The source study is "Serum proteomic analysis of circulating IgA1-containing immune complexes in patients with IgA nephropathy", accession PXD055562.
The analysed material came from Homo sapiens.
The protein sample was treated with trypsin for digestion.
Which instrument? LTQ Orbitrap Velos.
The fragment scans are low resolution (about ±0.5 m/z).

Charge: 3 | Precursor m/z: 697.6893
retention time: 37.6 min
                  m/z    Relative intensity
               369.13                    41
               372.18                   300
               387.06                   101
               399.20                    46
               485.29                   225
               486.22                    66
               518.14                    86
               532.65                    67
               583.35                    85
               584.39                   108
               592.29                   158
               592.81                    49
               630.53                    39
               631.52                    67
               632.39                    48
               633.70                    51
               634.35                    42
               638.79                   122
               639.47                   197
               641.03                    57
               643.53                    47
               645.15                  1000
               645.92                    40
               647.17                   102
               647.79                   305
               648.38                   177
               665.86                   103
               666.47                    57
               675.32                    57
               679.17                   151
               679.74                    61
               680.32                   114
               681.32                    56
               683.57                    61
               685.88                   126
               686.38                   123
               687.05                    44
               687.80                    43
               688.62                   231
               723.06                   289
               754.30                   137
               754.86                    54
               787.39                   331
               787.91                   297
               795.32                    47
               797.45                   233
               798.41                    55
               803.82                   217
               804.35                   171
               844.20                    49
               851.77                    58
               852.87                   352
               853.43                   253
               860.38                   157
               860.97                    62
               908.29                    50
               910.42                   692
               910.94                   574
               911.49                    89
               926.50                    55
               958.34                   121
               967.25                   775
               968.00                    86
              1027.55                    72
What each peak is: y4 = 372.18; y5 = 485.29; y6 = 584.39; y8 = 797.45; y9 = 926.50; y10 = 1027.55; y11++ = 592.29; y12++ = 665.86; y13++ = 723.06; y14++ = 787.39; y15++ = 852.87; y16++ = 910.42; y17++ = 967.25; y17+++ = 645.15; b4 = 387.06; b5 = 518.14; b6 = 647.17; b8 = 908.29; b11++ = 647.79; b13++ = 754.30; b14++ = 803.82; b15++ = 860.38; b4-H2O = 369.13; b11-H2O++ = 638.79; b10++ or y11-H2O++ = 583.35; y5 isotope = 486.22; y8 isotope = 798.41
Rank 1: SALDMENFRTEVNVLPGAK
Estimated confidence: very high
Modifications: none
From protein: Inter-alpha-trypsin inhibitor heavy chain H2 (ITIH2, P19823)
Protein positions: 158-176
Organism: Homo sapiens
Residues the ladder does not order: S1-A2, V12-N13, P16-K19